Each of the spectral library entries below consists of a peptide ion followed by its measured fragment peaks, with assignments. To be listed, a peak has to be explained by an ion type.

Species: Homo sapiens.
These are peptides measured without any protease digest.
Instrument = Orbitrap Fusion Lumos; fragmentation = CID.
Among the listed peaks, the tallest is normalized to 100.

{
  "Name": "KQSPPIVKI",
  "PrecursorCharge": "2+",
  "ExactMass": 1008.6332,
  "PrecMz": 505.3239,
  "ms2": [[228.170,8,"int. VK"],[239.150,7,"b2-H2O"],[240.133,5,"b2-NH3"],[257.160,3,"b2"],[260.196,14,"y2"],[344.192,6,"b3"],[359.264,10,"y3"],[432.271,13,"y8-H2O²⁺"],[439.776,2,"b8²⁺"],[535.361,6,"int. PPIVK"],[569.399,3,"y5"],[633.371,2,"b6-H2O"],[634.359,6,"b6-NH3"],[651.381,31,"b6"],[666.453,22,"y6"],[732.440,10,"b7-H2O"],[733.425,16,"b7-NH3"],[735.475,3,"y7-H2O"],[750.450,100,"b7"],[753.487,38,"y7"],[863.532,10,"y8-H2O"],[864.519,21,"y8-NH3"],[878.546,9,"b8"],[881.544,45,"y8"]]
}
Chance of being right: 99%

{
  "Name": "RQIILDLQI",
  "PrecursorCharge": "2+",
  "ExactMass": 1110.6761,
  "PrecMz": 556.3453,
  "ms2": [[201.123,1,"int. LD-CO"],[229.117,1,"int. LD"],[242.150,14,"y2-H2O"],[243.133,6,"y2-NH3"],[260.159,9,"y2"],[356.217,2,"y3-NH3"],[357.176,7,"int. DLQ"],[370.226,5,"b6²⁺"],[373.244,6,"y3"],[398.250,7,"b3"],[418.256,2,"b7-NH3²⁺"],[426.768,70,"b7²⁺"],[470.261,6,"y4-H2O"],[471.246,5,"y4-NH3"],[481.792,11,"b8-H2O²⁺"],[488.272,13,"y4"],[490.797,100,"b8²⁺"],[511.334,23,"b4"],[583.350,2,"y5-H2O"],[601.354,10,"y5"],[624.418,41,"b5"],[714.441,2,"y6"],[739.445,42,"b6"],[852.530,40,"b7"],[980.587,20,"b8"]]
}
Chance of being right: 99%

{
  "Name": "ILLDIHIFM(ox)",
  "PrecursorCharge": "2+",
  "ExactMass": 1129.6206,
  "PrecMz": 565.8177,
  "ms2": [[199.180,17,"a2"],[227.175,23,"b2"],[313.120,6,"y2"],[340.258,4,"b3"],[342.202,4,"int. LLD"],[452.732,10,"y7²⁺"],[455.284,5,"b4"],[676.349,18,"y5"],[791.376,25,"y6"],[818.511,12,"b7"],[904.459,100,"y7"],[965.580,18,"b8"]]
}
Chance of being right: 99%

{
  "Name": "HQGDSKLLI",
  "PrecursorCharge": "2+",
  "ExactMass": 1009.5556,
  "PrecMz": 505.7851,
  "ms2": [[227.175,5,"y2-H2O"],[245.186,19,"y2"],[248.115,5,"b2-H2O"],[249.098,19,"b2-NH3"],[266.125,25,"b2"],[374.689,37,"b7-H2O²⁺"],[383.695,19,"b7²⁺"],[428.249,8,"y8-H2O²⁺"],[431.232,45,"b8-H2O²⁺"],[437.253,6,"y8²⁺"],[438.174,29,"b4"],[440.237,100,"b8²⁺"],[573.397,28,"y5"],[653.299,25,"b6"],[745.445,65,"y7"],[748.372,58,"b7-H2O"],[766.382,9,"b7"],[856.477,21,"y8-NH3"],[873.499,8,"y8"]]
}
Chance of being right: 99%